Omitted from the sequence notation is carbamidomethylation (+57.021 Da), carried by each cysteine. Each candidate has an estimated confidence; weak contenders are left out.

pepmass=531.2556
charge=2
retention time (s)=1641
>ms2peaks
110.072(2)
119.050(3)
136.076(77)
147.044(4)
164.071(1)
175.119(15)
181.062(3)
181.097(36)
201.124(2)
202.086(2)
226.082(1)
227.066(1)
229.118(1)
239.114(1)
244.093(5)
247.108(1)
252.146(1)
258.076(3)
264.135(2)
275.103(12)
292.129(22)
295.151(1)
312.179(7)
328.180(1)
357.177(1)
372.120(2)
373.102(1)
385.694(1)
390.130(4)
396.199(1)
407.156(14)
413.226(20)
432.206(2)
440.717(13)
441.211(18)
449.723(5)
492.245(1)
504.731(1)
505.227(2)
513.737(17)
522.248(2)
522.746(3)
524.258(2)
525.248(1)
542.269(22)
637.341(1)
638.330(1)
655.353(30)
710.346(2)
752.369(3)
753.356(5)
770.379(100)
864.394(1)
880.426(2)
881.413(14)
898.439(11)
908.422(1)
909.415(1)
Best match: YQDLETHR (very strong, 99%)
Chemical formula: C45H68N14O16; Precursor error: +2.7 ppm; Matched intensity: 82%; Neutral mass: 1060.497 Da; Residues whose order the peaks leave open: none
Assigned peaks:
mz,ion
110.07,H immonium
136.08,Y immonium
175.12,y1
201.12,int DL-CO
229.12,int DL
239.11,int TH
244.09,int QD
264.14,a2
275.10,b2-NH3
292.13,b2
295.15,y2-NH3
312.18,y2
328.18,y5 2+
357.18,int QDL
385.69,y6 2+
390.13,b3-NH3
396.20,y3-NH3
407.16,b3
413.23,y3
440.72,y7-H2O 2+
441.21,y7-NH3 2+
449.72,y7 2+
522.25,parent-H2O 2+
522.75,parent-NH3 2+
524.26,y4-H2O
542.27,y4
637.34,y5-H2O
638.33,y5-NH3
655.35,y5
752.37,y6-H2O
753.36,y6-NH3
770.38,y6
880.43,y7-H2O
881.41,y7-NH3
898.44,y7

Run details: The analysed material came from Homo sapiens. Acquired with HCD fragmentation.